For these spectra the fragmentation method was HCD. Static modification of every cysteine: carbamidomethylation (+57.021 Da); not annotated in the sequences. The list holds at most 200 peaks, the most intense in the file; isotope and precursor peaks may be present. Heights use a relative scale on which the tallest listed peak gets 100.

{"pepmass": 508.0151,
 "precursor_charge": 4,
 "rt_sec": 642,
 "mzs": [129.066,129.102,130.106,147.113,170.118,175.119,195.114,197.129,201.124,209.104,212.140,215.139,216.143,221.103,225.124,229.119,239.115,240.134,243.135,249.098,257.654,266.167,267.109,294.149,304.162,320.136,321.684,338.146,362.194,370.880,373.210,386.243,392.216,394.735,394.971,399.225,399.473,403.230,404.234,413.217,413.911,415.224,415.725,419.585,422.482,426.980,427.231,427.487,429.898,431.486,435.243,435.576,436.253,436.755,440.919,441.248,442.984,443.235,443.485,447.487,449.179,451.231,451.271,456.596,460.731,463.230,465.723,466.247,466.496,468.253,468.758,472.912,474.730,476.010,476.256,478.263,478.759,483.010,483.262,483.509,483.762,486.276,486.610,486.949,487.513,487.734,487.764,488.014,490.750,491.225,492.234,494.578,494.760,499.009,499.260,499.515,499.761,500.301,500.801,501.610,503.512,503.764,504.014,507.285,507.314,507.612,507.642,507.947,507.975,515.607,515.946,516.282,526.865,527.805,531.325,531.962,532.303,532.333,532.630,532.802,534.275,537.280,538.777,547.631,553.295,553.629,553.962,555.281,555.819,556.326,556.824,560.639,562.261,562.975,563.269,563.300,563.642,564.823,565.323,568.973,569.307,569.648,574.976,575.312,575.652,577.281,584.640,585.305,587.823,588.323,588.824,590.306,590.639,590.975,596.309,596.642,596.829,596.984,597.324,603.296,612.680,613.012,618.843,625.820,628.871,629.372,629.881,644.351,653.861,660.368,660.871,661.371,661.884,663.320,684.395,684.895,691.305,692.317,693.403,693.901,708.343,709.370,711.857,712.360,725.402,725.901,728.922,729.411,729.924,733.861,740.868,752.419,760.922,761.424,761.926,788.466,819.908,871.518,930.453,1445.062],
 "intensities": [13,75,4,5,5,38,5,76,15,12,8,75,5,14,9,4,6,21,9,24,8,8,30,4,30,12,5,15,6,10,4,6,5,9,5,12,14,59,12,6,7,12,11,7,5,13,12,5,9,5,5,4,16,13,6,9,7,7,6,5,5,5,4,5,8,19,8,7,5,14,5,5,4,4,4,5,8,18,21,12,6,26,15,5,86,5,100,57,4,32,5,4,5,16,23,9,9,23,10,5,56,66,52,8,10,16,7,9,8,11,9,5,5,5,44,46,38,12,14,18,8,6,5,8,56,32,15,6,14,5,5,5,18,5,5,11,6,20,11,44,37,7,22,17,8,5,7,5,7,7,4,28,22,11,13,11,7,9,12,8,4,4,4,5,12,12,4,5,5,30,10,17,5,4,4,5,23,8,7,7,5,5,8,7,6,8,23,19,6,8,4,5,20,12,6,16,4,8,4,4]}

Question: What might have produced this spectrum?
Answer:
- EIEHAEKEKM(ox)KEKVER, confident

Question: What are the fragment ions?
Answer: 175.119 (y1); 215.139 (a2); 216.143 (a2 13C); 225.124 (b2-H2O); 243.135 (b2); 257.654 (y4-NH3++); 266.167 (y4++); 304.162 (y2); 320.136 (int EHA-H2O); 321.684 (y5-H2O++); 338.146 (int EHA); 386.243 (int KEK); 394.735 (y6++); 403.230 (y3); 404.234 (int KM(ox)K); 415.224 (y13++++); 436.253 (y7-CH4SO++); 436.755 (y7-CH4SO++ 13C); 440.919 (y10+++); 447.487 (y14++++); 451.231 (int IEHA); 468.253 (y7++); 468.758 (y7++ 13C); 474.730 (b8-H2O++); 491.225 (b4-H2O); 503.512 (p-H2O++++); 503.764 (p-NH3++++); 504.014 (p-NH3++++ 13C); 531.325 (y4); 532.333 (y4 13C); 538.777 (b9-H2O++); 553.295 (y13+++); 553.629 (y13+++ 13C); 553.962 (y13+++ 13C2); 562.261 (b5-H2O); 587.823 (y9-H2O++); 588.323 (y9-H2O++ 13C); 588.824 (y9-H2O++ 13C2); 596.309 (y14+++); 596.642 (y14+++ 13C); 660.368 (y5); 661.371 (y5 13C); 691.305 (b6-H2O); 788.466 (y6)